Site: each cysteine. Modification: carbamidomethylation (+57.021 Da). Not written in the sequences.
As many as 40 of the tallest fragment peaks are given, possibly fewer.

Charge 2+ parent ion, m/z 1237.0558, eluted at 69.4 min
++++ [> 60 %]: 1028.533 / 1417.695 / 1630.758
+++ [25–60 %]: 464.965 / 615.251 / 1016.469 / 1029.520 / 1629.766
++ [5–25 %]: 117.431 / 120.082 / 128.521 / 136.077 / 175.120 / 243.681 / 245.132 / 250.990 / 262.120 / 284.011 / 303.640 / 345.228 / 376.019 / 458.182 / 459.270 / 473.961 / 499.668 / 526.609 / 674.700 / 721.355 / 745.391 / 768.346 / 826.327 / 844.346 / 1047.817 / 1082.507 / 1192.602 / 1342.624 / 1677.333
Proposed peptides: {"YMFPM[Oxidation]GTPDPEYPADASQNGIR": "70%", "YM[Oxidation]FPMGTPDPEYPADASQNGIR": "20%"}
The doubt is over which residue is modified.
Organism: Homo sapiens
Fragment matches for the first candidate:
F immonium	120.082
Y immonium	136.077
y(1)	175.120
y(3)	345.228
y(4)	459.270
internal PM[Oxidation]GTPD	615.251
y(7)	745.391
b(7)-18	826.327
b(7)	844.346
y(19)^2	1016.469
y(10)	1028.533
y(13)	1417.695
y(15)	1629.766
y(15) M+1	1630.758

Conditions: The sample was taken from Homo sapiens. The protease used was trypsin. Spectra were acquired by HCD fragmentation.